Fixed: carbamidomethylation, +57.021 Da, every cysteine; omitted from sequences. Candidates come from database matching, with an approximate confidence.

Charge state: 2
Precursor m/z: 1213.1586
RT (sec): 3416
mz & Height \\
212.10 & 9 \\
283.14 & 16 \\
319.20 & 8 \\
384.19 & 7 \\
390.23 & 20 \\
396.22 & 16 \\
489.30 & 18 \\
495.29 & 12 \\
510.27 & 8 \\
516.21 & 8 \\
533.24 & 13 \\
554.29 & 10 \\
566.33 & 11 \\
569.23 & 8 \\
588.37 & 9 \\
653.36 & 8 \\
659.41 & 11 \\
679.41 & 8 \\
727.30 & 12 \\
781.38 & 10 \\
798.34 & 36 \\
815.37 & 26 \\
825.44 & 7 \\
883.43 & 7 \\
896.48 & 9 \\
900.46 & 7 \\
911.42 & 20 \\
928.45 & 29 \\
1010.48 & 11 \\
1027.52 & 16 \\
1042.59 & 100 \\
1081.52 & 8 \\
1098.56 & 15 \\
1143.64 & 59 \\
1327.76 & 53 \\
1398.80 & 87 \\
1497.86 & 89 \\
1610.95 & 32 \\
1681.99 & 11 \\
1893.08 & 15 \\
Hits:
1) FVGDNPNAIVAIATPSAQAVVAATK | confident
Modifications: none
Formula: C108H177N29O34
Calculated mass: 2424.3013 Da
Explained intensity: 91%
Backbone bonds with an ion: 13 of 24
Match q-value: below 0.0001
Protein: ABC transporter substrate-binding protein (H16_A1399, Q0KBT6)
Protein positions: 87-111
Organism: Cupriavidus necator
Fragment ions: internal NP = 212.10; internal PNA = 283.14; y3+ = 319.20; internal PSAQ = 384.19; y4+ = 390.23; internal PNAI = 396.22; y5+ = 489.30; internal PNAIV = 495.29; b5-NH3+ = 516.21; b5+ = 533.24; internal PSAQAV = 554.29; internal PNAIVA = 566.33; y6+ = 588.37; y7+ = 659.41; b7-NH3+ = 727.30; b8-NH3+ = 798.34; b8+ = 815.37; a9+ = 900.46; b9-NH3+ = 911.42; b9+ = 928.45; b10+ = 1027.52; y11+ = 1042.59; b11-NH3+ = 1081.52; b11+ = 1098.56; y12+ = 1143.64; y14+ = 1327.76; y15+ = 1398.80; y16+ = 1497.86; y17+ = 1610.95; y18+ = 1681.99; y20+ = 1893.08

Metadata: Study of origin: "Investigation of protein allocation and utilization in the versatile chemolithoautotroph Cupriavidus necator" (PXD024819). Organism(s): Cupriavidus necator H16. Experimental condition: strain: H16 (DSM 428); genome: GCA_000009285.2; material: whole cells; setting: chemostat steady state; medium: minimal medium, ammonium limitation (fructose carbon source); dilution rate: 0.20 per hour. Proteolytic enzyme: trypsin. Instrument: Q Exactive HF (fragmentation by HCD).